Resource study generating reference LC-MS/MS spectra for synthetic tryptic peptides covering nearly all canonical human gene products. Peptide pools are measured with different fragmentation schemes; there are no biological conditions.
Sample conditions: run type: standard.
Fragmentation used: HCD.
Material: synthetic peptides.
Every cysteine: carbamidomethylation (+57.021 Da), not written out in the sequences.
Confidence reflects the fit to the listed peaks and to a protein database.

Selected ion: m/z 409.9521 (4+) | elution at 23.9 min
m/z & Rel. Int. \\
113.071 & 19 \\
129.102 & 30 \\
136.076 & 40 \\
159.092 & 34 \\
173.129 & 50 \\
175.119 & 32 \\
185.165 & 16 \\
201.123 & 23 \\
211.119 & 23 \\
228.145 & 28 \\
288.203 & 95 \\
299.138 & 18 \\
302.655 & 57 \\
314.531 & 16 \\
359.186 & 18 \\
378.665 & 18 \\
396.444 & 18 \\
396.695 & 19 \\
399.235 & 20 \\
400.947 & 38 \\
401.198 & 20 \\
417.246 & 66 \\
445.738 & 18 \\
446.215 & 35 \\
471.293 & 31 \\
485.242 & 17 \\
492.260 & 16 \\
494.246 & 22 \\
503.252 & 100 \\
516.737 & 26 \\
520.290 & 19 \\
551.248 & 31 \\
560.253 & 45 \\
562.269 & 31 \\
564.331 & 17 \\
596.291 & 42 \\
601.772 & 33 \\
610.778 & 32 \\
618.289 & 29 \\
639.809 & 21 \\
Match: ARMSWDRESTEIR
Match probability: 99%
Molecular formula: C67H109N23O23S | Monoisotopic mass: 1635.7787 Da | Precursor error: +0.3 ppm | Explained intensity: 57% | Cleavages seen: 10 of 12 | Precursor neutral mass: 1635.779 Da | Residues the ladder does not order: A1-R2, R7-E8
Fragment assignments:
503.252,y8^2
288.203,y2
417.246,y3
560.253,b9^2
596.291,y9^2
446.215,b4
159.092,W immonium
601.772,b10-H2O^2
175.119,y1
610.778,b10^2
551.248,b9-H2O^2
228.145,b2
516.737,b8^2
211.119,b2-NH3
494.246,y8-H2O^2
639.809,y10^2
399.235,y3-H2O
359.186,b3
445.738,y7^2